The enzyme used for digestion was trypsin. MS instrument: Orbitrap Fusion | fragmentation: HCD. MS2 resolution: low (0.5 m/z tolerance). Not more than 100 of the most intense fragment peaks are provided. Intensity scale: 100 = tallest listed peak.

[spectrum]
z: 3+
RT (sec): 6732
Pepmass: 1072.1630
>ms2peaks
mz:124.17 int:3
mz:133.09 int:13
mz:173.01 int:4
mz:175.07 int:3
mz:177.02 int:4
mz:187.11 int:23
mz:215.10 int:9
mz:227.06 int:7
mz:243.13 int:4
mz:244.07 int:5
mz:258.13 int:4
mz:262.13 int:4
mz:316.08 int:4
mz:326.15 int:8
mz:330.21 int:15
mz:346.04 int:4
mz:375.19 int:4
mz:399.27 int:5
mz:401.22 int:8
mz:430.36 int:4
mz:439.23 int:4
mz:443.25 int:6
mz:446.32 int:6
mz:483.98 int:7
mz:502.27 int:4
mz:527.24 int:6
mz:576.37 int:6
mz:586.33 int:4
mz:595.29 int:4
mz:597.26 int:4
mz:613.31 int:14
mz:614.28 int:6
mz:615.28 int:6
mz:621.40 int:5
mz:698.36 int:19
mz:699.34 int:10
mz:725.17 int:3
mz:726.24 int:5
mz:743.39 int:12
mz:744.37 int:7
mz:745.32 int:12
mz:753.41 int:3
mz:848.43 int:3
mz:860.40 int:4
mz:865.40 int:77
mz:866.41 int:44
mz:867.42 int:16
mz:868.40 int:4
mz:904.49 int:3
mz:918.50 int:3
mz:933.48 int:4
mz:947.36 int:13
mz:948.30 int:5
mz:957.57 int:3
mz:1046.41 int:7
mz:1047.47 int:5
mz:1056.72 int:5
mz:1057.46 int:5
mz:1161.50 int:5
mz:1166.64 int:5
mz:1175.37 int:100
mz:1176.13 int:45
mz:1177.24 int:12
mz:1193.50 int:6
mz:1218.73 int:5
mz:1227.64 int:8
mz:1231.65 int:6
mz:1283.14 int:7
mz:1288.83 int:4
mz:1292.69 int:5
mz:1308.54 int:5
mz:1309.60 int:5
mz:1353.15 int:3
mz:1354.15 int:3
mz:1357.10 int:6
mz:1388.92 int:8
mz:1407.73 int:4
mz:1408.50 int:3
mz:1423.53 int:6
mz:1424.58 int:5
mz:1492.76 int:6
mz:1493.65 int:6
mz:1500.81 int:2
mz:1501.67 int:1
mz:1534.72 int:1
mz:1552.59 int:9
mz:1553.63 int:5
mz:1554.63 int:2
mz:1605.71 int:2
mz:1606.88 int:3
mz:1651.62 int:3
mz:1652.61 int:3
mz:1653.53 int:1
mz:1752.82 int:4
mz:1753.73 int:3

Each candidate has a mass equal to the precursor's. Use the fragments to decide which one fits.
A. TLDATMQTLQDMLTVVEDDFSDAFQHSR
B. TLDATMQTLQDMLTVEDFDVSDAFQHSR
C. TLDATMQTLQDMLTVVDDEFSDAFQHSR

TLDATMQTLQDMLTVEDFDVSDAFQHSR, candidate B. The matched b and y ions number 23 for A, 27 for B and 23 for C.

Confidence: high
Fragment assignments: 175.07 (y1), 187.11 (a2), 215.10 (b2), 244.07 (y2-H2O), 262.13 (y2), 330.21 (b3), 399.27 (y3), 401.22 (b4), 502.27 (b5), 527.24 (y4), 743.39 (b7-H2O), 745.32 (y6), 860.40 (y7), 933.48 (y16^2+), 947.36 (y8), 948.30 (y8 iso1), 1046.41 (y9), 1161.50 (y10), 1227.64 (y21^2+), 1308.54 (y11), 1309.60 (y11 iso1), 1357.10 (y23^2+), 1407.73 (y24^2+), 1423.53 (y12), 1424.58 (y12 iso1), 1500.81 (y26^2+), 1552.59 (y13), 1553.63 (y13 iso1), 1651.62 (y14), 1652.61 (y14 iso1), 1752.82 (y15), 1753.73 (y15 iso1)